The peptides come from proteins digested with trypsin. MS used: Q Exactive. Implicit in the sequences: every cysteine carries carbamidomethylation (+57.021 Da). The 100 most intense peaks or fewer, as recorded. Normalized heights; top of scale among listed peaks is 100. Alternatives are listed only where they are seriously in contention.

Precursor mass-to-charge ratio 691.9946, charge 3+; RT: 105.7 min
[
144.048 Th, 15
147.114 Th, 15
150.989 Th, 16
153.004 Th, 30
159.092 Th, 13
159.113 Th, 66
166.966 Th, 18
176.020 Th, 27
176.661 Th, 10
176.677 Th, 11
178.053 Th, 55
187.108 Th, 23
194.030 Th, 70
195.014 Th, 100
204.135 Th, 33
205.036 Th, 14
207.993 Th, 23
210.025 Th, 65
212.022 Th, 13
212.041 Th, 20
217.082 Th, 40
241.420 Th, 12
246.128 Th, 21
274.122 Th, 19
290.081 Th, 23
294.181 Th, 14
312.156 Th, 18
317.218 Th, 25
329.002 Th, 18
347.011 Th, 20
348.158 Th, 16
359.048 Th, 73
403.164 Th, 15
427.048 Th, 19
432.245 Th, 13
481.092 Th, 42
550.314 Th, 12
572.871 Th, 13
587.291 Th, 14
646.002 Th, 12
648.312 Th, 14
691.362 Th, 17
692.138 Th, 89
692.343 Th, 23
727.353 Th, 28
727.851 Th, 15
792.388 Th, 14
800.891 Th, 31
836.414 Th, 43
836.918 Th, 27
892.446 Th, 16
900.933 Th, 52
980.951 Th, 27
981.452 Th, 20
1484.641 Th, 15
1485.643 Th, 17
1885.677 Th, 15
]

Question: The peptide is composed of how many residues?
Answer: 18 amino acid residues.

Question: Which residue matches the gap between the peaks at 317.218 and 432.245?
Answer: The distance between the peaks is 115.027, which fits the residue mass of aspartate (D), 115.027.

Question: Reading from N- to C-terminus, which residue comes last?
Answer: Lysine, written K.

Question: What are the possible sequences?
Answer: ICEAFGANRYPFSEDLGK (high, 99%)

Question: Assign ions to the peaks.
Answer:
159.113: y3^2
900.933: y16^2
836.414: y15^2
204.135: y2
800.891: y14^2
727.353: y13^2
836.918: y15^2 iso1
980.951: y17^2
317.218: y3
187.108: y2-NH3
246.128: a2
981.452: y17^2 iso1
274.122: b2
892.446: y8
348.158: int. EAF
403.164: b3
147.114: y1
727.851: y13^2 iso1
792.388: y14-NH3^2
648.312: y6
432.245: y4

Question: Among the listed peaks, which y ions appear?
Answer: y1, y2, y3, y4, y6, y8, y13, y14, y15, y16 and y17.

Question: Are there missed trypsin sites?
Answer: Cleavage was missed after R9, for a total of 1.

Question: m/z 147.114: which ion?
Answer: The peak at m/z 147.114 is y1: the last residue (K), charge 1+.